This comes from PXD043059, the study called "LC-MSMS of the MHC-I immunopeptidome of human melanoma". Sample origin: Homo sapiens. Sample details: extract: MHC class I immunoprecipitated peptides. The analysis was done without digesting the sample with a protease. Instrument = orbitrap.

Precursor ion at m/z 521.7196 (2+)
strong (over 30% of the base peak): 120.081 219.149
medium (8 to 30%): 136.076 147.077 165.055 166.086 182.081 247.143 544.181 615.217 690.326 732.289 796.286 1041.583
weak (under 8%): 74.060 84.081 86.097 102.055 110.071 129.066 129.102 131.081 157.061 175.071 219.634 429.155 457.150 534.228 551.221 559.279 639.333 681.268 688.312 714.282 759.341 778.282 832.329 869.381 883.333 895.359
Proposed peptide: FVDM[Oxidation]GHSAY, probability 0.99
Modifications: oxidation on M4; Elemental formula: C46H63N11O15S; Precursor mass error: +2.0 ppm; Protein match: Heat shock 70 kDa protein 4 (HSPA4, P34932); Residues: 200-208; Organism: Homo sapiens; Neutral mass: 1041.425 Da; Stretches of unproven order: G5-A8
Peaks accounted for: 110.071 -> Imm-H, 120.081 -> Imm-F, 136.076 -> Imm-Y, 182.081 -> y1, 219.149 -> a2, 247.143 -> b2, 429.155 -> int M[Oxidation]GHS, 457.150 -> int DM[Oxidation]GH, 534.228 -> y5, 681.268 -> y6, 732.289 -> y7-CH4SO, 778.282 -> y7-H2O, 796.286 -> y7, 895.359 -> y8